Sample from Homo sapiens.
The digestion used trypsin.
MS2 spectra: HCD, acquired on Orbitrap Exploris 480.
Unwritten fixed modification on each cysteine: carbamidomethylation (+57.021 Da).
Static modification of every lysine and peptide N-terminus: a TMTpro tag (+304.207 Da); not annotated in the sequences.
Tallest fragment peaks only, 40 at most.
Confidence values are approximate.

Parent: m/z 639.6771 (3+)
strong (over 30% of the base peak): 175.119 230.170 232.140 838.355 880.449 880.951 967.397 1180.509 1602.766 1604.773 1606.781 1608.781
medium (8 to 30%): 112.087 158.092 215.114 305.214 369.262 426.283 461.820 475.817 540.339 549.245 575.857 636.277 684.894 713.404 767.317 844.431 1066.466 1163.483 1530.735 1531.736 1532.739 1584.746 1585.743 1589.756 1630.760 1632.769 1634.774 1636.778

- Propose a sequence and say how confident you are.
  KNVEAMSGMEGR
P(correct): 99%
Alternative assignments: none close

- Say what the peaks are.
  {"R-17 immonium": 112.087, "y1-17": 158.092, "y1": 175.119, "y2-17": 215.114, "y2": 232.140, "whole tag": 305.214, "b1^2": 369.262, "b2^2": 426.283, "b3^2": 475.817, "b4^2": 540.339, "y5": 549.245, "b5^2": 575.857, "y6": 636.277, "b7^2": 684.894, "b8^2": 713.404, "y7": 767.317, "y8": 838.355, "y9": 967.397, "y10": 1066.466, "y11-17": 1163.483, "y11": 1180.509}

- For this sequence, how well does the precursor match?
  Theoretical m/z = 639.6774, thus error = -0.5 ppm.